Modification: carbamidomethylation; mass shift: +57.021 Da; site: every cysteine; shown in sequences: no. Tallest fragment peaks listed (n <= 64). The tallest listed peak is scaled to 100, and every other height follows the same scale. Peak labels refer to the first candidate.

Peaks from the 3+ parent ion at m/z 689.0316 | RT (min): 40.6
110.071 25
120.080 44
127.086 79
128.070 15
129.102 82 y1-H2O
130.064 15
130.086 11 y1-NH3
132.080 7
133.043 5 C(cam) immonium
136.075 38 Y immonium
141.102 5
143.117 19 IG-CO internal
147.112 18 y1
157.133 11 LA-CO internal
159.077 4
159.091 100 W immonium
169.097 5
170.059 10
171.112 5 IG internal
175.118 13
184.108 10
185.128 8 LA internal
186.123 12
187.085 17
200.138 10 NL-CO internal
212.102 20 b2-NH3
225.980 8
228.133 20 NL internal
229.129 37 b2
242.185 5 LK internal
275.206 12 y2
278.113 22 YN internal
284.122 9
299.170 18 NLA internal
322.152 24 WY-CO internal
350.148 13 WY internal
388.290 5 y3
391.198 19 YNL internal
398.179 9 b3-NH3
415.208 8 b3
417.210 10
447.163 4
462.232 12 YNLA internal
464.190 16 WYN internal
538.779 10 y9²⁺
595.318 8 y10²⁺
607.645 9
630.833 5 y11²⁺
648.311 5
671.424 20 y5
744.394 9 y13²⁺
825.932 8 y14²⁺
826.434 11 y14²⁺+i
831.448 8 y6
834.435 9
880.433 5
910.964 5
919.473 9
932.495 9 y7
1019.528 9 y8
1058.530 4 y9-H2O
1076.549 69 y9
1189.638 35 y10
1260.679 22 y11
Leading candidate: [+43.0058]-GKWYNLAIGSTCPWLKK
Posterior probability: 98%
Not ruled out: nothing close
Mods: carbamylation on the N-terminus | Elemental formula: C96H145N25O24S | Monoisotopic mass: 2064.0615 Da | Protein: Protein AMBP (AMBP, P02760) | Position in protein: 42-58 | Species: Homo sapiens | Precursor neutral mass: 2064.073 Da

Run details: The specimen is from Homo sapiens. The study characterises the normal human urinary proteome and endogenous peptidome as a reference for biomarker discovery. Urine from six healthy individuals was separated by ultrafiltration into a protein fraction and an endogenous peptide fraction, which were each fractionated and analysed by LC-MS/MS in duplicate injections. Fragmented by HCD.